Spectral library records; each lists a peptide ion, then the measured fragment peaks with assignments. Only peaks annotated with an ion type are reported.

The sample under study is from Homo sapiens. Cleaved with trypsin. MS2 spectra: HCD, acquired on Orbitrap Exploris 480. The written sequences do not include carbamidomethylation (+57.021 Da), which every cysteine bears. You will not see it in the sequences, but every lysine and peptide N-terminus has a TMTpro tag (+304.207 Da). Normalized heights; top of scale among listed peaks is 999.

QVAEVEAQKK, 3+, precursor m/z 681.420
305.214	969	intact tag
405.278	216	a1
433.273	772	b1
451.320	999	y1
504.346	137	a2
532.341	408	b2
603.378	237	b3
732.421	620	b4
831.490	253	b5
960.534	310	b6
1031.573	126	b7
1159.631	148	b8
1211.764	118	y5
P(correct): 99%

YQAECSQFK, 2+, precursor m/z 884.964
136.076	120	Imm-Y
305.214	773	intact tag
329.146	84	internal QAE
376.128	76	internal CSQ
440.283	589	a1
451.320	821	y1
468.278	999	b1
568.341	208	a2
596.336	807	b2
598.388	604	y2
639.378	114	a3
667.373	461	b3
709.419	104	y3-NH3
726.446	233	y3
768.421	135	a4
796.415	522	b4
813.480	291	y4
928.453	160	a5
956.444	276	b5
973.511	304	y5
1043.480	202	b6
1102.551	197	y6
1143.541	118	a7
1153.526	64	b7-H2O
1154.522	86	b7-H2O iso1
1171.537	272	b7
1173.595	205	y7
1284.627	112	y8-NH3
1301.655	89	y8
1318.605	119	b8
P(correct): 99%

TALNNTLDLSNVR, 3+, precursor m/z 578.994
112.087	48	Imm-R-NH3
158.093	65	y1-NH3
175.119	392	y1
198.087	68	internal NT-H2O
201.123	105	internal LS
202.082	86	internal SN
216.098	63	internal NT
229.093	64	internal NN
229.118	79	internal LD
257.161	60	y2-NH3
274.187	61	y2
305.215	212	intact tag
371.204	70	y3-NH3
388.230	68	y3
406.262	321	b1
449.304	82	a2
459.289	116	b2-H2O
475.263	322	y4
477.299	999	b2
562.389	127	a3
588.347	588	y5
590.384	514	b3
676.433	65	a4
685.362	58	y6-H2O
703.374	864	y6
704.427	446	b4
801.443	47	b5-NH3
816.458	396	y7
818.469	146	b5
917.504	105	y8
P(correct): 99%

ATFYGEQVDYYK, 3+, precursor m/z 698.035
120.081	104	Imm-F
136.076	999	Imm-Y
159.076	90	internal GE-CO
187.071	291	internal GE
200.139	40	internal QV-CO
215.102	21	internal VD
221.092	48	internal YG
228.134	21	internal QV
240.098	117	internal EQ-H2O
258.108	41	internal EQ
297.119	29	internal GEQ-H2O
305.214	101	intact tag
315.130	59	internal GEQ
343.161	31	internal QVD
348.256	43	a1
350.134	52	internal YGE
376.251	178	b1
449.303	20	a2
451.320	476	y1
459.289	53	b2-H2O
477.299	258	b2
596.373	131	a3
606.357	101	b3-H2O
614.383	384	y2
624.367	679	b3
759.436	112	y3-H2O
777.447	135	y3
787.431	333	b4
844.452	335	b5
892.473	159	y4
945.500	61	a6
973.495	220	b6
991.540	40	y5
1101.553	61	b7
P(correct): 99%